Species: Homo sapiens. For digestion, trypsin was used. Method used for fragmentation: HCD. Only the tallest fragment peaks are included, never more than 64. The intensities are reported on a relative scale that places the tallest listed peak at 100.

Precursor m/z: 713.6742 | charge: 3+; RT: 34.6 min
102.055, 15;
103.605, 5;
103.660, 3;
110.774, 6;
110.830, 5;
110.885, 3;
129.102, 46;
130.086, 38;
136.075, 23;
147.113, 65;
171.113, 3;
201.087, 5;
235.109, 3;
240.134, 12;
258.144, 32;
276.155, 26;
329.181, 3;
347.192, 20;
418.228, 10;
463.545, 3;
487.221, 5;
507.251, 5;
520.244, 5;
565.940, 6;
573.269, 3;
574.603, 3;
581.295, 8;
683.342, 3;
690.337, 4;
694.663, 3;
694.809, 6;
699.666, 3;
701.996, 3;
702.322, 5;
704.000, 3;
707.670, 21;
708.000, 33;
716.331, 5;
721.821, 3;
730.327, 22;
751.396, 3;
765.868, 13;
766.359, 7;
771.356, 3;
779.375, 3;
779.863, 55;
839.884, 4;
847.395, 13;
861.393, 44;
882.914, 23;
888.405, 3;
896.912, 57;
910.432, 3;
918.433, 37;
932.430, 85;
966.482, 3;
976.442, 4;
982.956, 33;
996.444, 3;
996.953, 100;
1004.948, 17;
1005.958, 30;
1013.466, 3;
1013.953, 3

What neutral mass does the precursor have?
Neutral mass: 2138.001 Da; formula: (m/z − 1.00728) × 3.

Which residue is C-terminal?
Lysine (K)

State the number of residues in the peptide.
19 residues.

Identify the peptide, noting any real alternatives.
{"IGGSERC[+57.0215]PRC[+57.0215]SQAVYAAEK": "99%"}

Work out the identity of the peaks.
102.055 immonium E; 129.102 y1-H2O+; 130.086 y1-NH3+; 136.075 immonium Y; 147.113 y1+; 171.113 b2+; 201.087 internal AE; 235.109 internal YA; 258.144 y2-H2O+; 276.155 y2+; 329.181 y3-H2O+; 347.192 y3+; 418.228 y4+; 507.251 b9++; 581.295 y5+; 690.337 y12++; 694.809 b12++; 707.670 precursor-H2O+++; 708.000 precursor-NH3+++; 721.821 b13-NH3++; 730.327 b13++; 751.396 y7+; 771.356 b14-NH3++; 779.863 b14++; 839.884 y14-NH3++; 861.393 b15++; 888.405 b16-NH3++; 896.912 b16++; 932.430 b17++; 966.482 y9+; 976.442 y17-NH3++; 996.953 b18++; 1004.948 y18-NH3++; 1013.466 y18++